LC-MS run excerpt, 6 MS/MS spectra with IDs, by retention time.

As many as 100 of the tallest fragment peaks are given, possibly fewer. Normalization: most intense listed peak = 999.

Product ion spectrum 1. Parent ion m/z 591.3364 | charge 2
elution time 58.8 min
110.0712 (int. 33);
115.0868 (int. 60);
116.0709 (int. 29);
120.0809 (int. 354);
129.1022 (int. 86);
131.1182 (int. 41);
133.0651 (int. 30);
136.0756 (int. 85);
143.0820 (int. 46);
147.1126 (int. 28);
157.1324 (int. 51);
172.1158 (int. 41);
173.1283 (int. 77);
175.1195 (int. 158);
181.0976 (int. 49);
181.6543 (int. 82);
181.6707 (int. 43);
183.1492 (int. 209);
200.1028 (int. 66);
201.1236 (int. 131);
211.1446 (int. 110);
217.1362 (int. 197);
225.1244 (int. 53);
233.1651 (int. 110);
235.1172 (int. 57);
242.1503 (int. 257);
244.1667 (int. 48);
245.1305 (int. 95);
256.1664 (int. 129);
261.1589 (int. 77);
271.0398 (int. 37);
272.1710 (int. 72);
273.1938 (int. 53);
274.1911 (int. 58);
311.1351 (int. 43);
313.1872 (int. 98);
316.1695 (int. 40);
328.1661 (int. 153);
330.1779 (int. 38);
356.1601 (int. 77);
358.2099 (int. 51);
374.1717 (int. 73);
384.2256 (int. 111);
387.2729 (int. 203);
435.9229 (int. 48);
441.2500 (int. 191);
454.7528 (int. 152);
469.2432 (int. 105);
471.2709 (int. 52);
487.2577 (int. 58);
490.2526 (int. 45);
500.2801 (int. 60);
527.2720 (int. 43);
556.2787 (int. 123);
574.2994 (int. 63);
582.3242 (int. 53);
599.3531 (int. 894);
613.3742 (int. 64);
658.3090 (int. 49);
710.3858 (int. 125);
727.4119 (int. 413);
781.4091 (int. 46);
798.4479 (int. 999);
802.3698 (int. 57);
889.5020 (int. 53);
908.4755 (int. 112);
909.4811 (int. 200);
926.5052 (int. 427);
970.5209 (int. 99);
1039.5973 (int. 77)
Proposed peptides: {"AALQAQPDLVR": 0.99}
Monoisotopic mass: 1180.6564 Da
Share of listed intensity explained: 55%
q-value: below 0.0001
Protein: Uncharacterized NTE family protein Rv2565 (Rv2565, P9WIY7)
Order not fixed by the main ion series: P7-D8
Identified fragments: 115.0868 (a2) | 143.0820 (b2) | 175.1195 (y1) | 200.1028 (int QA) | 242.1503 (int LQ) | 256.1664 (b3) | 274.1911 (y2) | 313.1872 (int ALQ) | 384.2256 (b4) | 387.2729 (y3) | 441.2500 (int LQAQ) | 454.7528 (y8-H2O(2+)) | 599.3531 (y5) | 710.3858 (y6-NH3) | 727.4119 (y6) | 798.4479 (y7) | 909.4811 (y8-NH3) | 926.5052 (y8) | 1039.5973 (y9)

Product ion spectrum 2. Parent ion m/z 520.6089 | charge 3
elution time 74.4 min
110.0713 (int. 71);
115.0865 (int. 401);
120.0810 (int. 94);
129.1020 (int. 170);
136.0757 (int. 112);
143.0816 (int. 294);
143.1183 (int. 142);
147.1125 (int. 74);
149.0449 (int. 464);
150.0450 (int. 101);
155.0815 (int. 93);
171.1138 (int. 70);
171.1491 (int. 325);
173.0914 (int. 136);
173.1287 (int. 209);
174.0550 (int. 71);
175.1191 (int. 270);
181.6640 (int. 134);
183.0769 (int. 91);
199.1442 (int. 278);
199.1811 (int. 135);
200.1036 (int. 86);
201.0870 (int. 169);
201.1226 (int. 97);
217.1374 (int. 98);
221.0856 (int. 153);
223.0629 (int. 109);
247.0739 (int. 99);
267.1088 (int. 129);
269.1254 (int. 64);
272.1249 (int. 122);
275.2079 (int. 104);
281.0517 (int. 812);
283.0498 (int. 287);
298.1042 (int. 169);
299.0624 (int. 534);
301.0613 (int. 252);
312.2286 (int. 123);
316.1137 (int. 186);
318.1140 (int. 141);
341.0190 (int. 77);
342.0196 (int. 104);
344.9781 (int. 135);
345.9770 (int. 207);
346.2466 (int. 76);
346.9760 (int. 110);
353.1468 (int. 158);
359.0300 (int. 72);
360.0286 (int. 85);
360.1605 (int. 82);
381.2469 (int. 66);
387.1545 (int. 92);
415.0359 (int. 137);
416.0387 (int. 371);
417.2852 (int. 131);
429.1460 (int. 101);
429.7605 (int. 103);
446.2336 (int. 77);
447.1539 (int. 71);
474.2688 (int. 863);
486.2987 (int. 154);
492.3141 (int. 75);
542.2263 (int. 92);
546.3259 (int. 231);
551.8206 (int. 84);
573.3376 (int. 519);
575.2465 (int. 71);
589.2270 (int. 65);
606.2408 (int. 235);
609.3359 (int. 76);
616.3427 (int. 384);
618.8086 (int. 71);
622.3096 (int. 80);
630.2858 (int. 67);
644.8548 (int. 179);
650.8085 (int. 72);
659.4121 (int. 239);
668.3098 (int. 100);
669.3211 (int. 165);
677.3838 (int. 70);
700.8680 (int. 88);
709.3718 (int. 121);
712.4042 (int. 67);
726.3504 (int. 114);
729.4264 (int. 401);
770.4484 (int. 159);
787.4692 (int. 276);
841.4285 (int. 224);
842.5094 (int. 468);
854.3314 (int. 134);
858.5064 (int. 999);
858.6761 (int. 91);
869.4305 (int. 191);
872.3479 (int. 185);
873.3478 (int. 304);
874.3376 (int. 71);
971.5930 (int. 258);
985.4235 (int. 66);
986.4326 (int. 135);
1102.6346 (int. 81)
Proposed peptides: {"AAEADMIAQIEAAKK": 0.99}
Monoisotopic mass: 1558.8025 Da
Share of listed intensity explained: 29%
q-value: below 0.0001
Protein: Chorismate synthase (aroC, P9WPY1)
Order not fixed by the main ion series: none
Identified fragments: 115.0865 (a2) | 129.1020 (y1-H2O) | 143.0816 (b2) | 147.1125 (y1) | 272.1249 (b3) | 275.2079 (y2) | 298.1042 (int EAD-H2O) | 316.1137 (int EAD) | 318.1140 (int ADM) | 346.2466 (y3) | 360.1605 (int DMI) | 387.1545 (int AEAD) | 417.2852 (y4) | 429.7605 (y8(2+)) | 447.1539 (int EADM) | 486.2987 (y9(2+)) | 546.3259 (y5) | 551.8206 (y10(2+)) | 589.2270 (b6) | 609.3359 (y11(2+)) | 644.8548 (y12(2+)) | 659.4121 (y6) | 700.8680 (y13-NH3(2+)) | 709.3718 (y13(2+)) | 770.4484 (y7-NH3) | 787.4692 (y7) | 858.5064 (y8) | 971.5930 (y9) | 1102.6346 (y10)
Likely also present: EHPTYEDIVGLER, charge 3, m/z 519.92; its peaks: 175.1191 (y1) | 267.1088 (b2) | 474.2688 (y4) | 573.3376 (y5) | 872.3479 (b7) | 985.4235 (b8)

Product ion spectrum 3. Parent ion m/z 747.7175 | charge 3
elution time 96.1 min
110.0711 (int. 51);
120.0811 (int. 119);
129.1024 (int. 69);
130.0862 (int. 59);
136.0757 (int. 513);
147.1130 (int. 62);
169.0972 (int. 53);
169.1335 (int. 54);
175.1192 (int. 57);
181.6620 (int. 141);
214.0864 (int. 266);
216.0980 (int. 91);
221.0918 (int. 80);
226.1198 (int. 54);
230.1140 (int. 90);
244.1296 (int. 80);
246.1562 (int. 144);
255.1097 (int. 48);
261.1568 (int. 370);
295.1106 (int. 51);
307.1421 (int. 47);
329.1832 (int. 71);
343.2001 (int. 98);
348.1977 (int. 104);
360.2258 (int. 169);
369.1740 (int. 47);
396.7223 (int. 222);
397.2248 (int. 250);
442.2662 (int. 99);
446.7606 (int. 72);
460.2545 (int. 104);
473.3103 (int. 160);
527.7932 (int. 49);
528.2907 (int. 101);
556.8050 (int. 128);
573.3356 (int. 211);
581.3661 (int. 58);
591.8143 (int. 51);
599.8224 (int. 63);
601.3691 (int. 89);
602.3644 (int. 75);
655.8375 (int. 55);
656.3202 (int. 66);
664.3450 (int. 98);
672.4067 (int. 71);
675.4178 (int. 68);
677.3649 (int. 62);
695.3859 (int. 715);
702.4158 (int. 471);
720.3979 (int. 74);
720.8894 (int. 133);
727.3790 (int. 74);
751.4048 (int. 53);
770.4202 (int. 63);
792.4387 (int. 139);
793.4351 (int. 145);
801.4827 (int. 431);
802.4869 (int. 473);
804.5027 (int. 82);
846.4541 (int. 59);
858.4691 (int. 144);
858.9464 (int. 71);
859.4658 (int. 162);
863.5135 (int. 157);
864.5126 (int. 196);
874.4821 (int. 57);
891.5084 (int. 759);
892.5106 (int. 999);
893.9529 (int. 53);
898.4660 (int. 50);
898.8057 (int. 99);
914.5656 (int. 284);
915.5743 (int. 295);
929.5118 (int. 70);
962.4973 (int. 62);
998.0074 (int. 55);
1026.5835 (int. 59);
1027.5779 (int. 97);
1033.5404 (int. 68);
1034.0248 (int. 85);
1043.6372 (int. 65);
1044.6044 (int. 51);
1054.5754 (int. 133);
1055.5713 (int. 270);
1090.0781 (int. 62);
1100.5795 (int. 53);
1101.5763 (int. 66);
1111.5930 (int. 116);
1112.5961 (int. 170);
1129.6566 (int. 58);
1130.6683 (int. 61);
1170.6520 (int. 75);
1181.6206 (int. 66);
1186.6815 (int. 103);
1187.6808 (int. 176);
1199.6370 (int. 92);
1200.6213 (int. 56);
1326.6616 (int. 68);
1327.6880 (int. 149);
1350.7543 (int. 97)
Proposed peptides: {"TAPAEASSLLEAGNADAVLVDAR": 0.90}
Monoisotopic mass: 2240.1285 Da
Share of listed intensity explained: 7%
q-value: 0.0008
Protein: Transcriptional regulatory protein (Rv0818, O53830)
Order not fixed by the main ion series: T1-A12, G13-N14, D16-A17, V20-D21
Identified fragments: 175.1192 (y1) | 246.1562 (y2) | 460.2545 (y4) | 573.3356 (y5) | 672.4067 (y6) | 858.4691 (y8) | 929.5118 (y9) | 1100.5795 (y11) | 1101.5763 (y11 M+1)
Likely also present: RPLVNDPVYGSQLVTQLVNK, charge 3, m/z 747.42; its peaks: 147.1130 (y1) | 261.1568 (y2) | 360.2258 (y3) | 473.3103 (y4) | 601.3691 (y5) | 695.3859 (b6) | 702.4158 (y6) | 792.4387 (b7) | 801.4827 (y7) | 891.5084 (b8) | 914.5656 (y8) | 1054.5754 (b9) | 1111.5930 (b10) | 1129.6566 (y10) | 1186.6815 (y11)

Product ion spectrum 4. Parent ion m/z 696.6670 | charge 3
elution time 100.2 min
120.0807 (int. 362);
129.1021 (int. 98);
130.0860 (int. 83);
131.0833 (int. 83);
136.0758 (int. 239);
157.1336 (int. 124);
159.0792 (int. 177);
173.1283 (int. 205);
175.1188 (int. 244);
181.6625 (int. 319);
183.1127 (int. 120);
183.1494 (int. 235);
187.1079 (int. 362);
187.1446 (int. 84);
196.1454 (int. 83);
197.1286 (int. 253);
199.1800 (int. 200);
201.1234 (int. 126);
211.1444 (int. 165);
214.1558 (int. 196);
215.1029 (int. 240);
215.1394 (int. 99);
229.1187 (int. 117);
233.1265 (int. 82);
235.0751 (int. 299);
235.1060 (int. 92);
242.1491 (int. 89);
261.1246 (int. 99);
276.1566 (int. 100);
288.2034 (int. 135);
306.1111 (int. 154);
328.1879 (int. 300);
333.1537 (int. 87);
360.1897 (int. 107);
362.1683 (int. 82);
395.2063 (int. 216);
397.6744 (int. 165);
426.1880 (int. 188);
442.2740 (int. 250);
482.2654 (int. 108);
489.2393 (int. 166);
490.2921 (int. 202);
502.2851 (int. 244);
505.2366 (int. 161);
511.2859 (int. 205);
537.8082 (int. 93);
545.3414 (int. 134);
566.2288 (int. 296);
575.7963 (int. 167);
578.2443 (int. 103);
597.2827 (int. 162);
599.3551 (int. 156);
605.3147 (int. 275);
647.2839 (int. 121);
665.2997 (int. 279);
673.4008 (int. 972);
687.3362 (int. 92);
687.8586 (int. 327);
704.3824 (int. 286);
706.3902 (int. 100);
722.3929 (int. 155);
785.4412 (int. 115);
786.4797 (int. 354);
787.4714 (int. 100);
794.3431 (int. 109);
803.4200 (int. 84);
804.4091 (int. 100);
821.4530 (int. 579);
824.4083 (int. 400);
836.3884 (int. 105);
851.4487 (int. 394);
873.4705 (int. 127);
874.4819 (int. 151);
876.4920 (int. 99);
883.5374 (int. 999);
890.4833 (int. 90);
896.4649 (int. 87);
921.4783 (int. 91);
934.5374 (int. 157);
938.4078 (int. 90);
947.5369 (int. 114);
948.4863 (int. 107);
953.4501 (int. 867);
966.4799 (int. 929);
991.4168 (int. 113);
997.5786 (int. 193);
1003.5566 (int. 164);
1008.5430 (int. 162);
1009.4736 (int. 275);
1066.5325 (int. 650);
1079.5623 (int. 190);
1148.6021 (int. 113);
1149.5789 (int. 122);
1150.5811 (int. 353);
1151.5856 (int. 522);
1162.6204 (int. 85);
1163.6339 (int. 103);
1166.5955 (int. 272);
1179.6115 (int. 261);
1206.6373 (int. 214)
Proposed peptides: {"M(+15.99)SAPYVEGASIDFVDTIEK": 0.99}
Monoisotopic mass: 2086.9769 Da
Share of listed intensity explained: 23%
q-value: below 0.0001
Protein: Protein Rv2204c (Rv2204c, P9WMN5)
Order not fixed by the main ion series: M1-S2, P4-Y5, G8-A9, T16-I17, E18-K19
Identified fragments: 120.0807 (imm F) | 129.1021 (y1-H2O) | 130.0860 (y1-NH3) | 136.0758 (imm Y) | 235.0751 (b2) | 276.1566 (y2) | 306.1111 (b3) | 360.1897 (int PYV) | 490.2921 (y4) | 566.2288 (b5) | 605.3147 (y5) | 647.2839 (b6-H2O) | 665.2997 (b6) | 704.3824 (y6) | 794.3431 (b7) | 851.4487 (y7) | 966.4799 (y8) | 991.4168 (b10-H2O) | 1079.5623 (y9) | 1149.5789 (y10-NH3) | 1166.5955 (y10)

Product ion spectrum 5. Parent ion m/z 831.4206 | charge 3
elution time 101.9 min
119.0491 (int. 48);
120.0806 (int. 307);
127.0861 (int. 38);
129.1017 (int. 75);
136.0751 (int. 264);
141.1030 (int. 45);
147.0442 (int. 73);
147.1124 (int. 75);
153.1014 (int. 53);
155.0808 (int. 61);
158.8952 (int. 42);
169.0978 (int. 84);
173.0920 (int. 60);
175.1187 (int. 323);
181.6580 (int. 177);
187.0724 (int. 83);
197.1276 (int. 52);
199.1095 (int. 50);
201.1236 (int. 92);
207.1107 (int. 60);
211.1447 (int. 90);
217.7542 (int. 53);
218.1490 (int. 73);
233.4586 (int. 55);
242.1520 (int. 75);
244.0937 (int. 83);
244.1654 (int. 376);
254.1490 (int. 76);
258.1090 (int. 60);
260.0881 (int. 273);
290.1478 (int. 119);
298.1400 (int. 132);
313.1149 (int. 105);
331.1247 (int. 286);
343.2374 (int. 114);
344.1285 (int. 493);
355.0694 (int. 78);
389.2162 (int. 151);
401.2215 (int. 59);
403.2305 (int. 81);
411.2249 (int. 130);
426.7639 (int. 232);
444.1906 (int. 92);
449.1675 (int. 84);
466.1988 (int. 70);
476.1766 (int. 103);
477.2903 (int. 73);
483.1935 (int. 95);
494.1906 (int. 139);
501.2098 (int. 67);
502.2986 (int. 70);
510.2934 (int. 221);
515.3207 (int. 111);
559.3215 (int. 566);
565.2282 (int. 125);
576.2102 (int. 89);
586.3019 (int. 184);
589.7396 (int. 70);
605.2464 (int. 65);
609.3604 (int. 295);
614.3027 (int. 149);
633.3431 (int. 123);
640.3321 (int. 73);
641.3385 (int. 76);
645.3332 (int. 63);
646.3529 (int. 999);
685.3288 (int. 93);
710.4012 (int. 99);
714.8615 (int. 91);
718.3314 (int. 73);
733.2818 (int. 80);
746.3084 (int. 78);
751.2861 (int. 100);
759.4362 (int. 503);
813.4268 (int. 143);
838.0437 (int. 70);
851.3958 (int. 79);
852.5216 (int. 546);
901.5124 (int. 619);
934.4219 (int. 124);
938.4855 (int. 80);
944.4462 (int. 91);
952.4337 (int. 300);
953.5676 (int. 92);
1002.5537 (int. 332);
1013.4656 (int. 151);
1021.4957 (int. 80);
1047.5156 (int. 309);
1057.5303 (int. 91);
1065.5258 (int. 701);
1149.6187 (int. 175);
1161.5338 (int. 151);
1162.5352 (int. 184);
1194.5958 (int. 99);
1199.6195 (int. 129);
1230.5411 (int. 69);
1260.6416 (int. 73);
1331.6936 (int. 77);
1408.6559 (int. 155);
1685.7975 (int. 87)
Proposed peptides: {"ADALVEHDTLPMDMTPAELVVPK": 0.99}
Monoisotopic mass: 2491.2338 Da
Share of listed intensity explained: 32%
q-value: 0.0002
Protein: ESX-5 secretion system ATPase EccB5 (eccB5, P9WNQ9)
Order not fixed by the main ion series: A1-D2, L4-D8, P11-M12, P16-V20
Identified fragments: 129.1017 (y1-H2O) | 147.1124 (y1) | 187.0724 (b2) | 244.1654 (y2) | 258.1090 (b3) | 298.1400 (int PAE) | 343.2374 (y3) | 344.1285 (int PMD) | 411.2249 (int PAEL) | 426.7639 (y8(2+)) | 477.2903 (y9(2+)) | 510.2934 (int PAELV) | 609.3604 (int PAELVV) | 851.3958 (b8) | 852.5216 (y8) | 934.4219 (b9-H2O) | 938.4855 (y17-H2O(2+)) | 952.4337 (b9) | 953.5676 (y9) | 1047.5156 (b10-H2O) | 1065.5258 (b10) | 1199.6195 (y11) | 1408.6559 (b13)
Likely also present: SDGAYADASNQDM(+15.99)FTAALSGLVDR, charge 3, m/z 831.04; its peaks: 175.1187 (y1) | 260.0881 (b3) | 290.1478 (y2) | 331.1247 (b4) | 389.2162 (y3) | 494.1906 (b5) | 502.2986 (y4) | 559.3215 (y5) | 565.2282 (b6) | 646.3529 (y6) | 751.2861 (b8) | 759.4362 (y7) | 901.5124 (y9) | 1002.5537 (y10)

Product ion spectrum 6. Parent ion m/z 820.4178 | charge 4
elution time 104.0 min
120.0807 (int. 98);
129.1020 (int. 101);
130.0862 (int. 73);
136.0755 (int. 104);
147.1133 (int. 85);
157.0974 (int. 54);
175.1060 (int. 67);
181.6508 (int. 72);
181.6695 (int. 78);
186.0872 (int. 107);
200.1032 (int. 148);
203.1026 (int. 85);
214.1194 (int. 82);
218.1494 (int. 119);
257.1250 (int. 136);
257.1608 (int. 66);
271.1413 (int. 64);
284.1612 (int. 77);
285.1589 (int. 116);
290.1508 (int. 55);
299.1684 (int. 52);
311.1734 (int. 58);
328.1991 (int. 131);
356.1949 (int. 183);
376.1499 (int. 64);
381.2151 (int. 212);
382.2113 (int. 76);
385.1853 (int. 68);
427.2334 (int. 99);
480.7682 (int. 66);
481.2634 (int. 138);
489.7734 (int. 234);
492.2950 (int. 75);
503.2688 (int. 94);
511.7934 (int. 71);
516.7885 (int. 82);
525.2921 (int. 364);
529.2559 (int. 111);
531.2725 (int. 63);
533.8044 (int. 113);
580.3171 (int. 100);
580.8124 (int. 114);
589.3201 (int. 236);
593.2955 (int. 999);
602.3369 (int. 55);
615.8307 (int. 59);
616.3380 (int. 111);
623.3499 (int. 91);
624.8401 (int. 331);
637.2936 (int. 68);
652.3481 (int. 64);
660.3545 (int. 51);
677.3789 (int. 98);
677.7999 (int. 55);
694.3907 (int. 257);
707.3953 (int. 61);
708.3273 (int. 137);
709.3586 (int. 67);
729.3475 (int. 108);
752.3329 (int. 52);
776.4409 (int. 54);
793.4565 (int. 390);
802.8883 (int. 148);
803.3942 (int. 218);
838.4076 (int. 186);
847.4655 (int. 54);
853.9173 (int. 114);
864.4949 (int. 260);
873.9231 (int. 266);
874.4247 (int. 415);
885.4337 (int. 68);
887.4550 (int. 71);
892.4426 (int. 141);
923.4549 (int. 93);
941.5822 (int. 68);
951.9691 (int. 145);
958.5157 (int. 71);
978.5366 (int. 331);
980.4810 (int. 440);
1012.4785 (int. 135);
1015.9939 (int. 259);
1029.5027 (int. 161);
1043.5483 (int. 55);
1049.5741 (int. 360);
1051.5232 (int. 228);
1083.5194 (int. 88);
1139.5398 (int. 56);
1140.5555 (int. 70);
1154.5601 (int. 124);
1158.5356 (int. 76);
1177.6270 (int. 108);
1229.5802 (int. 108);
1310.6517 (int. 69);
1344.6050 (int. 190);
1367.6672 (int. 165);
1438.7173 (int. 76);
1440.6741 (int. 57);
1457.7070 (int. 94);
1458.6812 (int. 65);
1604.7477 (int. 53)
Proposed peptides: {"TTVALHAVANAQAAGGVAAFIDAEHALDPDYAK": 0.99}
Monoisotopic mass: 3277.6368 Da
Share of listed intensity explained: 76%
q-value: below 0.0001
Protein: Protein RecA (recA, P9WHJ3)
Order not fixed by the main ion series: V3-H6, A26-L27, P29-D30
Identified fragments: 120.0807 (imm F) | 129.1020 (y1-H2O) | 130.0862 (y1-NH3) | 136.0755 (imm Y) | 147.1133 (y1) | 157.0974 (int GV) | 175.1060 (a2) | 186.0872 (int AN) | 200.1032 (int AQ) | 203.1026 (b2) | 214.1194 (int GGV) | 218.1494 (y2) | 257.1250 (int ANA) | 271.1413 (int AQA) | 284.1612 (b3-H2O) | 290.1508 (int AAF) | 356.1949 (int AVAN) | 376.1499 (int PDY) | 381.2151 (y3) | 385.1853 (int ANAQ) | 480.7682 (b10-H2O(2+)) | 481.2634 (b10-NH3(2+)) | 489.7734 (b10(2+)) | 525.2921 (b11(2+)) | 580.3171 (b12-H2O(2+)) | 580.8124 (b12-NH3(2+)) | 589.3201 (b12(2+)) | 593.2955 (y5) | 615.8307 (b13-H2O(2+)) | 623.3499 (b6) | 624.8401 (b13(2+)) | 660.3545 (b14(2+)) | 694.3907 (b7) | 708.3273 (y6) | 729.3475 (y13(2+)) | 793.4565 (b8) | 802.8883 (y14(2+)) | 803.3942 (y7-H2O) | 838.4076 (y15(2+)) | 864.4949 (b9) | 873.9231 (y16(2+)) | 874.4247 (y8-H2O) | 892.4426 (y8) | 923.4549 (y17(2+)) | 951.9691 (y18(2+)) | 978.5366 (b10) | 980.4810 (y19(2+)) | 1012.4785 (y9-NH3) | 1015.9939 (y20(2+)) | 1029.5027 (y9) | 1049.5741 (b11) | 1051.5232 (y21(2+)) | 1158.5356 (y10) | 1177.6270 (b12) | 1229.5802 (y11) | 1344.6050 (y12) | 1440.6741 (y13-NH3) | 1457.7070 (y13) | 1604.7477 (y14)

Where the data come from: This one is from Mycobacterium tuberculosis H37Rv. Enzyme: trypsin. Acquisition was done on Orbitrap Eclipse.